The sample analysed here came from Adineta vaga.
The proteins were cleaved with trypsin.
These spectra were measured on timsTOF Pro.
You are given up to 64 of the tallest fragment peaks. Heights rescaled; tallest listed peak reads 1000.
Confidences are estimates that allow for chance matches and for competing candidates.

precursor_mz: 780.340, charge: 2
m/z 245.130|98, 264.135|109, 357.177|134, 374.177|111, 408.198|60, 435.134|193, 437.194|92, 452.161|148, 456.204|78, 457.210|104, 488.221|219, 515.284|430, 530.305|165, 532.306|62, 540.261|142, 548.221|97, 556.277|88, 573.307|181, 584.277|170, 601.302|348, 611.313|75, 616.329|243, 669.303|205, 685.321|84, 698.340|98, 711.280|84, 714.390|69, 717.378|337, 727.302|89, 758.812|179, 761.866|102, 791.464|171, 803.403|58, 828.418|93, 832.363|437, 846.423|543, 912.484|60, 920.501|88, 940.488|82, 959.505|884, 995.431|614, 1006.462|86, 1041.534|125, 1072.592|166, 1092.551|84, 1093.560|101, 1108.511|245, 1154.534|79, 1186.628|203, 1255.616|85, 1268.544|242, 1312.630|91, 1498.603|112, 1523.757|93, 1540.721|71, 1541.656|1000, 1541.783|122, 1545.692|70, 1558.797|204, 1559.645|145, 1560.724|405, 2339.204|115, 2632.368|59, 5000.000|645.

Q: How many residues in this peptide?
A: Residue count: 11.

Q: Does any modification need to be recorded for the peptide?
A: Yes, modified as follows: carbamidomethylation on C3.

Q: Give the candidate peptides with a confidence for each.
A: QYC[+57.0215]LYYEMAYR [secure]

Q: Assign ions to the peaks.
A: y7 995.43, y6 832.36, y8 1108.51, y9 1268.54, y5 669.30, b3-17 435.13, b3 452.16, y4 540.26, a2 264.14, b4-17 548.22, b5-17 711.28

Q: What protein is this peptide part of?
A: Groucho/TLE N-terminal Q-rich domain-containing protein (EDS130_LOCUS20550, A0A814PXG2, Adineta ricciae), residues 25 to 35; the same sequence is also encoded elsewhere (other genes: 13).